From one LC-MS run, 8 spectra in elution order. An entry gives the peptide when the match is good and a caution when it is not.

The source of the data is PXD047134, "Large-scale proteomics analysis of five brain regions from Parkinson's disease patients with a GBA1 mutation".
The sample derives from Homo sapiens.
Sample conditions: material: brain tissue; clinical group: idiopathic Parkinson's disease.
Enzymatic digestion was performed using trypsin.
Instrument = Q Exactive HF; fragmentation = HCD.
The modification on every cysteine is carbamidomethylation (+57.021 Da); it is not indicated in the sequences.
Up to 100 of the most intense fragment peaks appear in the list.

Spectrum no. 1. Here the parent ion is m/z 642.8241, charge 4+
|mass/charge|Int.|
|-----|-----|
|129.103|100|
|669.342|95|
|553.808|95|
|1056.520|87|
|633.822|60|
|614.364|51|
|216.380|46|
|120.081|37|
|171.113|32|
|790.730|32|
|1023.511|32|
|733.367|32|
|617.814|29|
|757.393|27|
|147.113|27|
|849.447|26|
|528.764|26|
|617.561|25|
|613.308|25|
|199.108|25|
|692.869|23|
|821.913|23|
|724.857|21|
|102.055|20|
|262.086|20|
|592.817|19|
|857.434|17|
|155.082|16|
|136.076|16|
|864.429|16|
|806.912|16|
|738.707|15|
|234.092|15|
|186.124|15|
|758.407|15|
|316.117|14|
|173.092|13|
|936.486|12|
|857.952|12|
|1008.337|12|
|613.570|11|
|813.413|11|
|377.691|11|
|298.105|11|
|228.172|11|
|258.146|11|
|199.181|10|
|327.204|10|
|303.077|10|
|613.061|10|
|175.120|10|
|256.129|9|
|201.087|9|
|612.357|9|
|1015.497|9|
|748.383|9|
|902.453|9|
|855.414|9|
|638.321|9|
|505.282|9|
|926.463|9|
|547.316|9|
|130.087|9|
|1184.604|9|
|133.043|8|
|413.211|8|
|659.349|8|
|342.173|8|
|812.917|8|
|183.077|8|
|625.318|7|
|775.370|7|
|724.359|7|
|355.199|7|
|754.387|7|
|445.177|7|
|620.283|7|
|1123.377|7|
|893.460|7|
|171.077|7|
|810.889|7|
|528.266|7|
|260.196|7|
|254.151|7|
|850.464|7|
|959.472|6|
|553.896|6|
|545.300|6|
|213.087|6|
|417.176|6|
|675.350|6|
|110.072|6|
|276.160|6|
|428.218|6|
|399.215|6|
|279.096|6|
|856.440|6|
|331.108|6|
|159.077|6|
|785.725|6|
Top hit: TPGVGKEDAAEETVKPGPEEGTLEK
Assignment confidence: 0.99
Peak labels: immonium E = 102.06; y1-H2O = 129.10; y1-NH3 = 130.09; y1 = 147.11; a2 = 171.11; b2 = 199.11; internal-PGV = 254.15; b3 = 256.13; y2-H2O = 258.15; y2 = 276.16; internal-EDA-H2O = 298.11; internal-EDA = 316.12; a4 = 327.20; b4 = 355.20; b9++ = 428.22; y10++ = 528.76; y5 = 547.32; y11++ = 592.82; y24++++ = 617.56; y24++++ isotope = 617.81; y12-NH3++ = 633.82; p-H2O++++ = 638.32; y13++ = 692.87; y21+++ = 738.71; y14-H2O++ = 748.38; y14++ = 757.39; y23+++ = 790.73; y15-H2O++ = 812.92; y15-NH3++ = 813.41; y15++ = 821.91; b9 = 855.41; y16++ = 857.43; y8 = 902.45; b10 = 926.46; y9 = 959.47; y10 = 1056.52; y11 = 1184.60

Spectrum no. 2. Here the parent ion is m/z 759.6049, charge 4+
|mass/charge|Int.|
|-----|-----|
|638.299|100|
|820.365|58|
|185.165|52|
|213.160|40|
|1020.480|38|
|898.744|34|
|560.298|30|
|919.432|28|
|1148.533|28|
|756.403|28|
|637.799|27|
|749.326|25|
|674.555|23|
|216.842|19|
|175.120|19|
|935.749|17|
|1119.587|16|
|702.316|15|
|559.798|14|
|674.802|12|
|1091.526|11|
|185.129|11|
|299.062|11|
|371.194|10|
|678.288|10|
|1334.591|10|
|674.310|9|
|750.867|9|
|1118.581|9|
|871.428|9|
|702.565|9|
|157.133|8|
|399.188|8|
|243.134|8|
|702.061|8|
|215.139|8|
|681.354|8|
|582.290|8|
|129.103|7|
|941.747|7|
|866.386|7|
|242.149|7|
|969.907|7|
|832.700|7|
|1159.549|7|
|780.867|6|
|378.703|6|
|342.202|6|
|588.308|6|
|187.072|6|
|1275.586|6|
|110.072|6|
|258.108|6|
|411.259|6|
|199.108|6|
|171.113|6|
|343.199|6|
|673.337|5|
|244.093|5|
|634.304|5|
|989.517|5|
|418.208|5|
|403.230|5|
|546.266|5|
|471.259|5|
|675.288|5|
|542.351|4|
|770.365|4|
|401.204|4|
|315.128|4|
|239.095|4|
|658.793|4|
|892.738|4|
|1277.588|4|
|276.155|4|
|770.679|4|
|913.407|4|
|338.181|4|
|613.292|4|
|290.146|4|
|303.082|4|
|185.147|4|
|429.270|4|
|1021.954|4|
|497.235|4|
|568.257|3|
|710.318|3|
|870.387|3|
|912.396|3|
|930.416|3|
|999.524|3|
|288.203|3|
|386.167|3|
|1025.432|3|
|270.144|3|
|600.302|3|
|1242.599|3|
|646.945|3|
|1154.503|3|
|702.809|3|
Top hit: VLEPTSTHESEHQSGAWCKDPLQAGDR
Assignment confidence: 0.99
Peak labels: immonium H = 110.07; y1 = 175.12; a2 = 185.17; b2 = 213.16; internal-AGD = 244.09; y2 = 290.15; b3 = 342.20; y7++ = 378.70; y4 = 418.21; y5 = 546.27; internal-PLQAGD = 582.29; b12++ = 674.31; y7 = 756.40; y14++ = 780.87; y22+++ = 832.70; y23+++ = 866.39; y8 = 871.43; y24+++ = 898.74; y16++ = 913.41; b17-NH3++ = 930.42; y25+++ = 941.75; y9 = 999.52; y20++ = 1154.50; y10 = 1159.55

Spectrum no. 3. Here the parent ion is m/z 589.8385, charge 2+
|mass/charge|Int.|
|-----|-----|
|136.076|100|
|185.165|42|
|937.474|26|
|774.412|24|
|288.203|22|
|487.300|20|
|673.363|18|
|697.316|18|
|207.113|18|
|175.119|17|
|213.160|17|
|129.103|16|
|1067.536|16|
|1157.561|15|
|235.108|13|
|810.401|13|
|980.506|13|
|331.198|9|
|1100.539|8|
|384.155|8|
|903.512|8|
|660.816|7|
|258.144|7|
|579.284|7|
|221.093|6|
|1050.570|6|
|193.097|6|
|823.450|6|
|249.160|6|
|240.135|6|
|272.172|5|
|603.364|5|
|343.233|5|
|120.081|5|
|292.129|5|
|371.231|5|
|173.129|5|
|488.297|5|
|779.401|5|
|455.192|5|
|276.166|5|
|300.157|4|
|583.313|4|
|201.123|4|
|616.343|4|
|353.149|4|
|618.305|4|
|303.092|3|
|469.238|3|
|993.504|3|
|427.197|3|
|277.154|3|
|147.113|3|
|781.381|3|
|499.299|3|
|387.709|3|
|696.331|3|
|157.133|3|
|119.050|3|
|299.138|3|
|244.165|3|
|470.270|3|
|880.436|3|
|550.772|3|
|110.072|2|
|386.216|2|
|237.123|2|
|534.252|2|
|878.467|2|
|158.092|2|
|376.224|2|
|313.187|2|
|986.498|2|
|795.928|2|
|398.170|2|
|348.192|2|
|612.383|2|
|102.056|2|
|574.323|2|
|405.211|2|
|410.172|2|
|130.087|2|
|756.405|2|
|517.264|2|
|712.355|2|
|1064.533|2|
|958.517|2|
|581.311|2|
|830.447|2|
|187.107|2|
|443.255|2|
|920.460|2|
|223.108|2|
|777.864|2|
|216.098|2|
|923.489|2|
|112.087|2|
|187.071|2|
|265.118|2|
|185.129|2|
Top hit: KFQYLLNPR
Assignment confidence: 0.50
Competing matches: KFQYILNPR, 0.50
Peak labels, taking the likeliest candidate: immonium R-NH3 = 112.09; immonium F = 120.08; immonium Y = 136.08; y1-NH3 = 158.09; y1 = 175.12; y2 = 272.17; y3 = 386.22; y4 = 499.30; y5 = 612.38; y7 = 903.51; y8 = 1050.57
Apparently also in the isolation window: ISGLIYEETR (2+, m/z 590.81): b2 = 201.12; b3 = 258.14; y2 = 276.17; b4 = 371.23; y3 = 405.21; y4 = 534.25; y5 = 697.32; y6 = 810.40; y7 = 923.49; y8 = 980.51; y9 = 1067.54

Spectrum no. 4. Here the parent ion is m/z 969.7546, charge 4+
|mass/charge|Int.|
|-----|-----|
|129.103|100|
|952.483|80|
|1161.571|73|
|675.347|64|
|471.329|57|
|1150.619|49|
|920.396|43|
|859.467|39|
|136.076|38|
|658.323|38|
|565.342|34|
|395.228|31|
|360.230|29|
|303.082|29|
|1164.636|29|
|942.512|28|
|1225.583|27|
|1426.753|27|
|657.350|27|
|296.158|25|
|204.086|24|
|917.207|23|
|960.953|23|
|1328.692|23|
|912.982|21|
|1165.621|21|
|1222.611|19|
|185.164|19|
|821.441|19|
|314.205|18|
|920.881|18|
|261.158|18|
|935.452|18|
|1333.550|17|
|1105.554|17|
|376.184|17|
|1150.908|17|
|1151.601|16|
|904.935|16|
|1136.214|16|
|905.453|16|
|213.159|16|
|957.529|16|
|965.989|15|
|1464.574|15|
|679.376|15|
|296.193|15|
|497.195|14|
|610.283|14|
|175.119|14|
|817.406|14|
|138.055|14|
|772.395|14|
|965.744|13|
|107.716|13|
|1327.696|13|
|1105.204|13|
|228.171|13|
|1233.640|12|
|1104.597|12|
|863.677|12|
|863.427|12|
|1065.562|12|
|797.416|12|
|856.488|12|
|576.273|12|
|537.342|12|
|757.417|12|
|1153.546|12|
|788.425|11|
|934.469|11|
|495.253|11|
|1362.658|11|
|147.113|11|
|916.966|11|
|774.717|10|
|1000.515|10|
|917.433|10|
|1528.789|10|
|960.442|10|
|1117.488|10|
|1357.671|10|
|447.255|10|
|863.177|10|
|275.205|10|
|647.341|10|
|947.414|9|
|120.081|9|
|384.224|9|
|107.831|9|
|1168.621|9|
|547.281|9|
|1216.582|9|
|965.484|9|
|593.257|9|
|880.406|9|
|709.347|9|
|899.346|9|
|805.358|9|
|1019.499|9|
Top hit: IVTIHQEPFVYVKPTLSDGTCKEEFTVNGDPVKK
Assignment confidence: 0.99
Peak labels: immonium F = 120.08; y1-H2O = 129.10; immonium Y = 136.08; y1 = 147.11; a2 = 185.16; b2 = 213.16; y2 = 275.21; b3-H2O = 296.19; b3 = 314.21; y4 = 471.33; y7 = 757.42; y21+++ = 774.72; y22+++ = 817.41; b7 = 821.44; y8 = 856.49; y16++ = 904.94; y9 = 957.53; p-NH3++++ = 965.48; b9 = 1065.56; y10 = 1104.60; y21++ = 1161.57; b10 = 1164.64; y22-H2O++ = 1216.58; y22++ = 1225.58; y11 = 1233.64; b11 = 1327.70; y12 = 1362.66; b12 = 1426.75

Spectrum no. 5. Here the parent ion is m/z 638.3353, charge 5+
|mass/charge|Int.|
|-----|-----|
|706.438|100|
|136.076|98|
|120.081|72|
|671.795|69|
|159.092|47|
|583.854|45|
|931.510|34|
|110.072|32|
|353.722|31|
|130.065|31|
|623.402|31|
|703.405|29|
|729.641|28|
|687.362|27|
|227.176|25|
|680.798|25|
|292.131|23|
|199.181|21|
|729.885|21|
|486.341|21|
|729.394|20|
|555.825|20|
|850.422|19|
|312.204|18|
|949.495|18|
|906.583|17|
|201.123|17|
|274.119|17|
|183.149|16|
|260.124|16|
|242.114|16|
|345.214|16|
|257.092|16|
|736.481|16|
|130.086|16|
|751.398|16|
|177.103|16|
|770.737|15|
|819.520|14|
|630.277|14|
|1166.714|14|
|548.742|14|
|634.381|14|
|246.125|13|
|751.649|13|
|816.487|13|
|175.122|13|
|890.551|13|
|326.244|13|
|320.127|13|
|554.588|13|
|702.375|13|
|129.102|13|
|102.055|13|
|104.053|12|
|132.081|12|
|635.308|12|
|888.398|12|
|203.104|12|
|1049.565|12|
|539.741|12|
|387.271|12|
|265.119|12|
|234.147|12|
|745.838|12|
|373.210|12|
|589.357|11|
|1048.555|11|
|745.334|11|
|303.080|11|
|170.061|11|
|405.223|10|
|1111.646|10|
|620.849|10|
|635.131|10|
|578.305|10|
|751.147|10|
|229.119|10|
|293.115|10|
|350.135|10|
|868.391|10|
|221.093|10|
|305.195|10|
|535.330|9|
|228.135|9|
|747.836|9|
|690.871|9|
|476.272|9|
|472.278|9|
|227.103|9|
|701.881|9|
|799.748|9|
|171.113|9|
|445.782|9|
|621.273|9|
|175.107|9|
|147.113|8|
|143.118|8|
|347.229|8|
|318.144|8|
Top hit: WSPGHLLSPGHQEHDIETPYGLLHVVIR
Assignment confidence: 0.90
Peak labels: immonium E = 102.06; immonium H = 110.07; immonium Y = 136.08; immonium W = 159.09; y1 = 175.12; internal-SPG = 242.11; a2 = 246.13; b2 = 274.12; y5++ = 312.20; internal-PYG = 318.14; y3 = 387.27; internal-PGHL = 405.22; y4 = 486.34; y9++ = 535.33; y10++ = 583.85; y5 = 623.40; y11++ = 634.38; y6 = 736.48; y20+++ = 770.74; y21+++ = 799.75; y8 = 906.58; y10 = 1166.71
Apparently also in the isolation window: NLQHHDYSTYTFLDLNLELSK (4+, m/z 638.57): y1 = 147.11; b2 = 228.14; y2 = 234.15; y3 = 347.23; y4 = 476.27; y5 = 589.36; b6 = 745.33; y7 = 816.49; y8 = 931.51

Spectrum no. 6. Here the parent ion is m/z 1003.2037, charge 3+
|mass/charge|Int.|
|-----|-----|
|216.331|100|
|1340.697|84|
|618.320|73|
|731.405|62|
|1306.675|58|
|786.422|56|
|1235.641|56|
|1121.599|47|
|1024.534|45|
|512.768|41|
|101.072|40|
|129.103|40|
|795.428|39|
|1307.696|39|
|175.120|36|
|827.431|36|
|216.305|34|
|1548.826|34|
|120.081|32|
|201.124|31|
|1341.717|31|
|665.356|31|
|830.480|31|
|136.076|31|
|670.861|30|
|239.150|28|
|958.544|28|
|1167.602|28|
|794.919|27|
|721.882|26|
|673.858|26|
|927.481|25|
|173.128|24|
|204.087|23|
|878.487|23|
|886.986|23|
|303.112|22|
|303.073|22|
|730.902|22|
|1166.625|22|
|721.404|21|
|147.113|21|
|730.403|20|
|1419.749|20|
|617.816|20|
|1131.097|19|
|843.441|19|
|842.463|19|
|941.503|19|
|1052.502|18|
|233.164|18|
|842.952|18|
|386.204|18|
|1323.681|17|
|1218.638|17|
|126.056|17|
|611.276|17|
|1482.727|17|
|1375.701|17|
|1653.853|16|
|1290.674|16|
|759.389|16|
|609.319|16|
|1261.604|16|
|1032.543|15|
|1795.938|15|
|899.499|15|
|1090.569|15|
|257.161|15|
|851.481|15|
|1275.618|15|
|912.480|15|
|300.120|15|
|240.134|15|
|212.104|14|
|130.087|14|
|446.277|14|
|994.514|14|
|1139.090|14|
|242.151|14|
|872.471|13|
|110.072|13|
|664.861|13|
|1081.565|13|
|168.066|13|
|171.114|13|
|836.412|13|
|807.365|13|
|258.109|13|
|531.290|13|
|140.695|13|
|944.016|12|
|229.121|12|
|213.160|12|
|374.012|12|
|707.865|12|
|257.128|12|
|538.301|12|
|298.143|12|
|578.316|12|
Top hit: QKHPDKEIEQLIELANYQVLSQQQK
Assignment confidence: 0.99
Peak labels: a1 = 101.07; immonium H = 110.07; y1-H2O = 129.10; y1-NH3 = 130.09; immonium Y = 136.08; y1 = 147.11; internal-LS-CO = 173.13; internal-LS = 201.12; internal-VL = 213.16; b2-H2O = 239.15; b2-NH3 = 240.13; internal-QL = 242.15; b2 = 257.16; internal-EQ = 258.11; y3-NH3 = 386.20; y4 = 531.29; y10-H2O++ = 609.32; y5 = 618.32; b11-H2O++ = 664.86; b11-NH3++ = 665.36; b11++ = 673.86; b12-H2O++ = 721.40; b12-NH3++ = 721.88; b12++ = 730.40; b12++ isotope = 730.90; y6 = 731.41; b13-NH3++ = 786.42; b13++ = 794.92; b13++ isotope = 795.43; y7 = 830.48; b14-H2O++ = 842.46; b14-NH3++ = 842.95; b15++ = 886.99; y8-NH3 = 941.50; b16++ = 944.02; y8 = 958.54; y9 = 1121.60; b19++ = 1139.09; y10 = 1235.64; y11 = 1306.68; y22++ = 1307.70; y12 = 1419.75; y13 = 1548.83

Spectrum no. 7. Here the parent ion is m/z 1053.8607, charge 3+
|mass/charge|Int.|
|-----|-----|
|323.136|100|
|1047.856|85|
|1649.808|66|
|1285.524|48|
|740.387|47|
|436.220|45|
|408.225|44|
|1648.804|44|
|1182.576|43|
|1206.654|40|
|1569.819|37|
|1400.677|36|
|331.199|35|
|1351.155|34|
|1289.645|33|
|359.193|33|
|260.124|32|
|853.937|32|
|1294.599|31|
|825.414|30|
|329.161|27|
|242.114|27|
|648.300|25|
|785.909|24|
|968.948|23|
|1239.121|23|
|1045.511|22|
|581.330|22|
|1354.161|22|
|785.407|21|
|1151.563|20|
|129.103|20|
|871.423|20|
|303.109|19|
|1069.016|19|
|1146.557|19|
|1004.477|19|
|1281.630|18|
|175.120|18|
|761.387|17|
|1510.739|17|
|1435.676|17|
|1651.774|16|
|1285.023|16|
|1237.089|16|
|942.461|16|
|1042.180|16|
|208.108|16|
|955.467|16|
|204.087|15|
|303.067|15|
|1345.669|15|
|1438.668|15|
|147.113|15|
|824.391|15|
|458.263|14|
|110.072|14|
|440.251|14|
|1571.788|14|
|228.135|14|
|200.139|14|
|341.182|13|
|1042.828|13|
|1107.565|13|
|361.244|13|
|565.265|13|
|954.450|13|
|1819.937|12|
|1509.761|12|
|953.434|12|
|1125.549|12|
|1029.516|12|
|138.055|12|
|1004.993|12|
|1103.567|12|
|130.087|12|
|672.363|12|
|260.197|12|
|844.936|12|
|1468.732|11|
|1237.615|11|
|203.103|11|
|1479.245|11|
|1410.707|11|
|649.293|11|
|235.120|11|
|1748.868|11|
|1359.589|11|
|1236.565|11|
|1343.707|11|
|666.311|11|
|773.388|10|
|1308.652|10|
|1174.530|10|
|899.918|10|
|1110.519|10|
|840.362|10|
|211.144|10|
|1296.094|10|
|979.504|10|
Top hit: QPNLETINLEWDHPEHPNGIMIGYTLK
Assignment confidence: 0.99
Peak labels: immonium H = 110.07; y1-H2O = 129.10; y1-NH3 = 130.09; y1 = 147.11; b2-H2O = 208.11; y2 = 260.20; b3-NH3 = 323.14; y3 = 361.24; b4-NH3 = 436.22; b5-NH3 = 565.27; y5 = 581.33; b6-NH3 = 666.31; y12++ = 672.36; y14++ = 785.41; y14++ isotope = 785.91; y15-H2O++ = 844.94; y15++ = 853.94; b15-H2O++ = 899.92; b16-NH3++ = 968.95; p-H2O+++ = 1047.86; y18++ = 1069.02; y19++ = 1125.55; y20++ = 1182.58; y11 = 1206.65; y21++ = 1239.12; y22++ = 1289.65; y12 = 1343.71; y23++ = 1354.16; y24++ = 1410.71; b12-H2O = 1435.68; y14 = 1569.82

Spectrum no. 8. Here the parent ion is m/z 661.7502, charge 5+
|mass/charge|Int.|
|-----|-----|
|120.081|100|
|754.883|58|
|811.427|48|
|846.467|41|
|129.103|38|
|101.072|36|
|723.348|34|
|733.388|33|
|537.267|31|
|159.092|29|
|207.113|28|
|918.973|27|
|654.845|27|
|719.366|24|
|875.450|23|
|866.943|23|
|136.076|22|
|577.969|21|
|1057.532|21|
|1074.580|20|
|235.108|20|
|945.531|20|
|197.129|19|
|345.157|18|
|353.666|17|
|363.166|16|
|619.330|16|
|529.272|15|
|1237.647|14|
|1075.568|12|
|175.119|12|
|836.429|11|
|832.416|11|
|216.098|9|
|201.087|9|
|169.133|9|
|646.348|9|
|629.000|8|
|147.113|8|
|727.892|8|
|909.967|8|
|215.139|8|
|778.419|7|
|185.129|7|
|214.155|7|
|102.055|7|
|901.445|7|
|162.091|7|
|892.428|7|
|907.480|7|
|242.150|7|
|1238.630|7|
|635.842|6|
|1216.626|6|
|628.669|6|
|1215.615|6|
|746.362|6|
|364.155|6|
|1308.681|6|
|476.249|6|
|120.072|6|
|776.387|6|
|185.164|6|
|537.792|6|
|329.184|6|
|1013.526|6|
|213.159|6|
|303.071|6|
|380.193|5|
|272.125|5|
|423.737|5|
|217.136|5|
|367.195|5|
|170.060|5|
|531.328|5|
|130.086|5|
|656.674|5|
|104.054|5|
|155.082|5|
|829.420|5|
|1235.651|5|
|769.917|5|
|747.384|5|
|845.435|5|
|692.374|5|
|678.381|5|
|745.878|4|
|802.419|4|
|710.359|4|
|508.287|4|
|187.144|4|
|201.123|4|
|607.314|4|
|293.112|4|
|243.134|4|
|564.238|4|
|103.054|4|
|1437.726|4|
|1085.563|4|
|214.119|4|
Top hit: LEKPPKEGVYELATFQMKPGGPALWGDAFK
Assignment confidence: 0.90
Peak labels: immonium Q = 101.07; immonium E = 102.06; immonium M = 104.05; immonium F = 120.08; y1-H2O = 129.10; y1-NH3 = 130.09; immonium Y = 136.08; y1 = 147.11; immonium W = 159.09; a2 = 215.14; b2 = 243.13; y6-NH3++ = 353.67; internal-PGGPA = 380.19; y5 = 537.27; b11++ = 635.84; b12++ = 692.37; y6 = 723.35; b13++ = 727.89; b14-NH3++ = 769.92; y21+++ = 776.39; b14++ = 778.42; y7 = 836.43; y16++ = 875.45; y8 = 907.48; b19-NH3++ = 1085.56; y12 = 1215.62; y12 isotope = 1216.63
Apparently also in the isolation window: FSQLAEAYEVLSDEVKR (3+, m/z 662.01): y1 = 175.12; b2 = 235.11; b3 = 363.17; b4 = 476.25; y4 = 531.33; y5 = 646.35; y6 = 733.39; y7 = 846.47; y8 = 945.53; y9 = 1074.58; y10 = 1237.65; y11 = 1308.68; y12 = 1437.73